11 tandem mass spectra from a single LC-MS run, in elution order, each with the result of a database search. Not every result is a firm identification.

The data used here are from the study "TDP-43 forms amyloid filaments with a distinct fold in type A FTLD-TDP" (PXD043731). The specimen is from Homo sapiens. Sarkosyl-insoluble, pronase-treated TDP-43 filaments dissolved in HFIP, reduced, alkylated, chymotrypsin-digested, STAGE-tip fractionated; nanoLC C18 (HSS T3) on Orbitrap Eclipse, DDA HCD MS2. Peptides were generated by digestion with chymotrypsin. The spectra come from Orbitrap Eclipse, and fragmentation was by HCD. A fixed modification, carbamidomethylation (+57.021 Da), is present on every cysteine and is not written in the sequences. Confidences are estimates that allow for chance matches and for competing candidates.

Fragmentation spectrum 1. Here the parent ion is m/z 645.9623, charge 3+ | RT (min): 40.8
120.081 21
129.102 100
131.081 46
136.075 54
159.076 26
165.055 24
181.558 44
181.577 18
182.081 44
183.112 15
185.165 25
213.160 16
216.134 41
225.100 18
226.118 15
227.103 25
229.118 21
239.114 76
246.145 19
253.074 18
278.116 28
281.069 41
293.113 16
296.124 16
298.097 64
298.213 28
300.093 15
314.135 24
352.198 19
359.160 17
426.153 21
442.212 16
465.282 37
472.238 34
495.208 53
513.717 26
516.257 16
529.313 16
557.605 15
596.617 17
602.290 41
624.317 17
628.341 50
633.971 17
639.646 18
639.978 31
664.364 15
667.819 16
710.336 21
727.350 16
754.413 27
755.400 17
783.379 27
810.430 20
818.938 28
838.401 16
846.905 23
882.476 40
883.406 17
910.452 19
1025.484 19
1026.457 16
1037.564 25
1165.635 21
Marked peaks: y1+ (182.081), y4+ (495.208), y6+ (710.336), y8+ (910.452), y9+ (1025.484), b2+ (159.076), b9++ (513.717), y2-H2O+ (293.113), a2+ (131.081), Y immonium (136.075)
Proposed sequence: SADYHSHLDSLSKPSEY (0.90)
Chemical formula: C84H122N22O31 | Share of listed intensity explained: 19% | Taxon: Homo sapiens | Order not shown by the fragments: S1-A2, D3-L8, S10-L11, S12-K13, P14-E16

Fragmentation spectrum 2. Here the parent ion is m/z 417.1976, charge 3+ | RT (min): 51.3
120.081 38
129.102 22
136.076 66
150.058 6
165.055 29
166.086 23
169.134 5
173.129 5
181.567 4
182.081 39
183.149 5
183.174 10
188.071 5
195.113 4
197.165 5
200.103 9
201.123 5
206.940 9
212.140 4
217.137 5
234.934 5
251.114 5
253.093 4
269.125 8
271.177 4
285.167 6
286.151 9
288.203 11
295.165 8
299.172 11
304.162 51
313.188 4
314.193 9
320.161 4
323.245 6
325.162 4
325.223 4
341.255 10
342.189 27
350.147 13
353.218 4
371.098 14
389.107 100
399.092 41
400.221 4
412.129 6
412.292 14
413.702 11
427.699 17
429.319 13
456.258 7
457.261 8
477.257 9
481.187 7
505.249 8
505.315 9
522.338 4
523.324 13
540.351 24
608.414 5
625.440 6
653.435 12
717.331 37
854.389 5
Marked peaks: y1+ (166.086), b2+ (285.167), b3+ (342.189), b4+ (505.249), b6+ (717.331), b7+ (854.389), b7++ (427.699), b3-NH3+ (325.162), a3+ (314.193), a4+ (477.257), internal-PDH (350.147), internal-PDHM (481.187), F immonium (120.081), Y immonium (136.076)
Proposed sequence: RQGYPDHMVF (0.95)
Chemical formula: C56H80N16O15S | Share of listed intensity explained: 31% | Taxon: Homo sapiens | Order not shown by the fragments: R1-Q2, P5-D6, M8-V9

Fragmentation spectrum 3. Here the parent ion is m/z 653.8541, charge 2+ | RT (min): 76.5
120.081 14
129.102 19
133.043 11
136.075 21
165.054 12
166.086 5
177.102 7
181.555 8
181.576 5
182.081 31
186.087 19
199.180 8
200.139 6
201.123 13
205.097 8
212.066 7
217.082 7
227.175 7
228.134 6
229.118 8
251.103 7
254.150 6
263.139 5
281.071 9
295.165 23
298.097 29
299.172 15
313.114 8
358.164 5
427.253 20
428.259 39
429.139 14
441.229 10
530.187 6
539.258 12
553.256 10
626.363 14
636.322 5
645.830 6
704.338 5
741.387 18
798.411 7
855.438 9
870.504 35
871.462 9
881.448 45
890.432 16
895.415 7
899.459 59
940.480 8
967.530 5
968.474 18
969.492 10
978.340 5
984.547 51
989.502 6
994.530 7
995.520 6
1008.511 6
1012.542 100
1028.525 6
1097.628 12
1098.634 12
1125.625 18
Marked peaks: y1+ (182.081), y2+ (295.165), b5+ (626.363), b6+ (741.387), b7+ (798.411), b8+ (899.459), b9+ (1012.542), b10+ (1125.625), b8-H2O+ (881.448), b8-H2O++ (441.229), b9-H2O+ (994.530), b9-NH3+ (995.520), a8+ (871.462), a9+ (984.547), a10+ (1097.628), Y immonium (136.075), a10+ isotope (1098.634)
Proposed sequence: LRIQDDGTLLY (0.98)
Chemical formula: C58H95N15O19 | Share of listed intensity explained: 47% | Taxon: Homo sapiens | Order not shown by the fragments: L1-D5

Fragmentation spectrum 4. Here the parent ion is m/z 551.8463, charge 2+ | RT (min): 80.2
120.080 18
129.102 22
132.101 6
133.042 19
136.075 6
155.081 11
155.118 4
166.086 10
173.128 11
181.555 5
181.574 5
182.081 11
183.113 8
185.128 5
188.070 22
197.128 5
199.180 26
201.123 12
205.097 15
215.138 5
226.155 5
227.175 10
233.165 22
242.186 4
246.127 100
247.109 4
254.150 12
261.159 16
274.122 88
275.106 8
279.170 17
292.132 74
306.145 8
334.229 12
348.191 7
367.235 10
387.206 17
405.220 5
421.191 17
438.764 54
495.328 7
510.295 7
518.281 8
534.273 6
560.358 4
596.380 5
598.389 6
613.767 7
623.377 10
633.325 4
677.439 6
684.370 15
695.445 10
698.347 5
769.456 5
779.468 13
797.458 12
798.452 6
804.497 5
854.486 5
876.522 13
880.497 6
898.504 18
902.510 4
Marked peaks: y1+ (182.081), y4+ (510.295), y5+ (623.377), y7+ (779.468), y8+ (876.522), y8++ (438.764), b2+ (227.175), a2+ (199.180), Y immonium (136.075)
Proposed sequence: LLPGVIKTVY (0.90)
Chemical formula: C54H91N11O13 | Share of listed intensity explained: 17% | Taxon: Homo sapiens | Order not shown by the fragments: G4-V5, K7-V9

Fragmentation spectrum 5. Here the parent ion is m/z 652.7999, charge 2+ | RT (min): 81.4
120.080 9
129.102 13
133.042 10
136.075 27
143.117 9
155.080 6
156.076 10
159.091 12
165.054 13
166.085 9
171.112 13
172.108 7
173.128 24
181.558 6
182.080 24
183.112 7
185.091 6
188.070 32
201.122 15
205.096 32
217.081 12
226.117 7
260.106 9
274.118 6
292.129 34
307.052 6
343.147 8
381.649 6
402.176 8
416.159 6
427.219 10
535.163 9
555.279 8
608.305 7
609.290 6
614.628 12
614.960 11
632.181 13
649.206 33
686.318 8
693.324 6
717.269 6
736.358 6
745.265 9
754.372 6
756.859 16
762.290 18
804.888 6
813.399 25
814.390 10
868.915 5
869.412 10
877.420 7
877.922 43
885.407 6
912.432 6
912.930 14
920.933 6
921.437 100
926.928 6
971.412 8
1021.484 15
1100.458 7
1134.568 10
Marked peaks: y1+ (205.096), y2+ (292.129), b7+ (754.372), b8+ (885.407), y2-H2O+ (274.118), y3-H2O+ (402.176), b6-H2O+ (608.305), b6-NH3+ (609.290), b7-H2O+ (736.358), a2+ (172.108), W immonium (159.091)
Proposed sequence: QAPSLEQMQSW (0.90)
Chemical formula: C56H85N15O19S | Share of listed intensity explained: 15% | Taxon: Homo sapiens | Order not shown by the fragments: Q1-Q7

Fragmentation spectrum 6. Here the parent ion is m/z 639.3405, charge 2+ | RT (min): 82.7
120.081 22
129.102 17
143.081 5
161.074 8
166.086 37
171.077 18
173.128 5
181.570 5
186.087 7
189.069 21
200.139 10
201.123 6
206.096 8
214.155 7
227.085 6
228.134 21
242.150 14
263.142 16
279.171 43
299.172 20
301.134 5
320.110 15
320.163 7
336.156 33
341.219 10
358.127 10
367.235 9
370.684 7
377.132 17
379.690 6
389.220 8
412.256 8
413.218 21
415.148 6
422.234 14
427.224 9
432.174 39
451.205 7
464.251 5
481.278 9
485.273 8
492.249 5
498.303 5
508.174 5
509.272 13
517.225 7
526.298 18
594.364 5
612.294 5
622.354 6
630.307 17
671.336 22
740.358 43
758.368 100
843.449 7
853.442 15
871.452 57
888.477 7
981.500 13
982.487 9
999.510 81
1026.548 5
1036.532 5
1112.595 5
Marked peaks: y1+ (166.086), y2+ (279.171), y9+ (1036.532), b3+ (242.150), b5+ (485.273), b7+ (671.336), b8+ (758.368), b8++ (379.690), b9+ (871.452), b10+ (999.510), b11+ (1112.595), y3-H2O+ (389.220), b8-H2O+ (740.358), b8-H2O++ (370.684), b9-H2O+ (853.442), b9-H2O++ (427.224), b10-H2O+ (981.500), b10-NH3+ (982.487), a3+ (214.155), internal-SL-CO (173.128), internal-SL (201.123), F immonium (120.081)
Proposed sequence: AGIKDGESLQLF (0.99)
Chemical formula: C57H92N14O19 | Share of listed intensity explained: 52% | Taxon: Homo sapiens | Order not shown by the fragments: A1-I3, K4-D5, G6-E7

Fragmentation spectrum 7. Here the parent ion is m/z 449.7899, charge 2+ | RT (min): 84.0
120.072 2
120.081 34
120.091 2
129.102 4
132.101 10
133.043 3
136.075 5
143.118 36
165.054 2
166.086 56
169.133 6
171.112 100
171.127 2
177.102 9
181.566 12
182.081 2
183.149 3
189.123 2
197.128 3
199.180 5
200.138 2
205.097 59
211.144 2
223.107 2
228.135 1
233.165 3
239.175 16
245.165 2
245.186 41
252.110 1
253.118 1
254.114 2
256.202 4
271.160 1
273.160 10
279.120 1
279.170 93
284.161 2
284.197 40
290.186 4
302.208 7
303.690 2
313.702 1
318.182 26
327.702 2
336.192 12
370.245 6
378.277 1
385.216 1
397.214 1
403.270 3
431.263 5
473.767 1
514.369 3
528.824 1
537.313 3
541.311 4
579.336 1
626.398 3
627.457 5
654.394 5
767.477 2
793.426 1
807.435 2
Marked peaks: y1+ (132.101), y2+ (245.186), y4+ (514.369), b2+ (197.128), b3+ (284.161), b4+ (385.216), b5+ (541.311), b5++ (271.160), b6+ (654.394), b6++ (327.702), b7+ (767.477), a2+ (169.133), a6+ (626.398)
Proposed sequence: VPSTRILL (0.25)

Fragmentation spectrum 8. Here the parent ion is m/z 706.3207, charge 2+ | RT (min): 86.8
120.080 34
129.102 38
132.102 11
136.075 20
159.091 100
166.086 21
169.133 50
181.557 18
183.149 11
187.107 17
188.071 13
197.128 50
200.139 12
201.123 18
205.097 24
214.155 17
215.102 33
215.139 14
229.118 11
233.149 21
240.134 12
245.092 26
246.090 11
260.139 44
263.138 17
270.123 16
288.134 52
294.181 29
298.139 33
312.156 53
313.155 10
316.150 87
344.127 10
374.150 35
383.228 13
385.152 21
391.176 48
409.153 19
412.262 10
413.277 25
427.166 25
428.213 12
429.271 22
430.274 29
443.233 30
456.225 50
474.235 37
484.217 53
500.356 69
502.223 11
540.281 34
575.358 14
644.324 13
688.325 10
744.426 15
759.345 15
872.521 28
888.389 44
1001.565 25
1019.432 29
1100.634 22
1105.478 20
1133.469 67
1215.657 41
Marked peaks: y1+ (166.086), b5+ (644.324), b6+ (759.345), b7+ (888.389), b8+ (1019.432), b9+ (1133.469), b3-H2O+ (383.228), a9+ (1105.478), F immonium (120.080)
Proposed sequence: RLMQDDEMNIF (0.90)
Chemical formula: C59H94N16O20S2 | Share of listed intensity explained: 14% | Taxon: Homo sapiens | Order not shown by the fragments: R1-D5

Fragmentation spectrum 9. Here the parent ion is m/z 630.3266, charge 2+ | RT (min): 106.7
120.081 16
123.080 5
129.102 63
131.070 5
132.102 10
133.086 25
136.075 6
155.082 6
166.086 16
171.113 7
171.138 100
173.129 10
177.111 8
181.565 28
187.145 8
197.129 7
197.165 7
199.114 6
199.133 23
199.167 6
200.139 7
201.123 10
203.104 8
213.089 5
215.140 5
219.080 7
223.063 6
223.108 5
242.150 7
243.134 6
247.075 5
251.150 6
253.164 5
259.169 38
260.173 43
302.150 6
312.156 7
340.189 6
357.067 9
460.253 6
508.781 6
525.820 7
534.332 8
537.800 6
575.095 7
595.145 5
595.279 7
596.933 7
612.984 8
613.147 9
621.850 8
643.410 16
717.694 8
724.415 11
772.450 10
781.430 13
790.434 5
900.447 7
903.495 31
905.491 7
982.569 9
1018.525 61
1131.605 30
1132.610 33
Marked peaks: no ion series assigned
Proposed sequence: unassigned

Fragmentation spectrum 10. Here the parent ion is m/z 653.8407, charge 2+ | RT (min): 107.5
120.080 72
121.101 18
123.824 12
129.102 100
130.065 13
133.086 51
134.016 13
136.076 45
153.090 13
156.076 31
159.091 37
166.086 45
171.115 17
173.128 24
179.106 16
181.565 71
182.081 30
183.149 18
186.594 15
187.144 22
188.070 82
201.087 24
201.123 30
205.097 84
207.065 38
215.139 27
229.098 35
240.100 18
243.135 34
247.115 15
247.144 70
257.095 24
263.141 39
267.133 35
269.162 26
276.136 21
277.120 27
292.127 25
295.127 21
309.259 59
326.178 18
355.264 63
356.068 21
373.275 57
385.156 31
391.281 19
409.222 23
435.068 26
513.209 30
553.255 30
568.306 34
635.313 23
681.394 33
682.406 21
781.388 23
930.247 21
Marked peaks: no ion series assigned
Proposed sequence: no peptide assigned

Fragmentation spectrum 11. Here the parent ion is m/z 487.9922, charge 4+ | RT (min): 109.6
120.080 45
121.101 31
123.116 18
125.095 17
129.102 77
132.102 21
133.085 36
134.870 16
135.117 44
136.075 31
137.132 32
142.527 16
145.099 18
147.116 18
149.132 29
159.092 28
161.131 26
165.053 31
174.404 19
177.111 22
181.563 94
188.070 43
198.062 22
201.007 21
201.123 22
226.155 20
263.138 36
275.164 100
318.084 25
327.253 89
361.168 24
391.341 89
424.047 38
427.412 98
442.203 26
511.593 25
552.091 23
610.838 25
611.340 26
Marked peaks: no ion series assigned
Proposed sequence: unassigned